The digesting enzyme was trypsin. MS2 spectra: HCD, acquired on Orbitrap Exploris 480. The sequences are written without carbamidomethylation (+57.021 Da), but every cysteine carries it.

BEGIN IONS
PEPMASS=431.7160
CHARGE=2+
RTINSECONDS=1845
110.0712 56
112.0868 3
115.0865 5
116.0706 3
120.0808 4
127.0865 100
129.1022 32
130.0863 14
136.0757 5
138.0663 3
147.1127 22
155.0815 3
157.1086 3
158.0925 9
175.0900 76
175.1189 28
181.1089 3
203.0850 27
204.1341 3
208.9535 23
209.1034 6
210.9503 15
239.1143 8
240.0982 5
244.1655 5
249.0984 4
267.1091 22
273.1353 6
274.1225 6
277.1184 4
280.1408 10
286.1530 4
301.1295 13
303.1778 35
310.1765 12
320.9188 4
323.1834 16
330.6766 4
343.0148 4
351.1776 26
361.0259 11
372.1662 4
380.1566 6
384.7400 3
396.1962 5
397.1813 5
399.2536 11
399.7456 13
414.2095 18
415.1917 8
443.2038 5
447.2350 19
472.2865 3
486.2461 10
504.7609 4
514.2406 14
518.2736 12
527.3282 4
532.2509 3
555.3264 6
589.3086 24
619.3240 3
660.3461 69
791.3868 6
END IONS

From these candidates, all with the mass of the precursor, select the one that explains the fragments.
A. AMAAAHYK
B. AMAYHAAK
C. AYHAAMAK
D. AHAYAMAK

AMAAAHYK, listed as A.

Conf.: near certain
Fragment matches: 110.0712 Imm-H; 129.1022 y1-H2O; 130.0863 y1-NH3; 136.0757 Imm-Y; 147.1127 y1; 175.0900 a2; 203.0850 b2; 274.1225 b3; 280.1408 AAH internal; 310.1765 y2; 330.6766 y6++; 351.1776 AAAH internal; 372.1662 AHY internal; 396.1962 y7++; 443.2038 AAHY internal; 447.2350 y3; 518.2736 y4; 589.3086 y5; 660.3461 y6; 791.3868 y7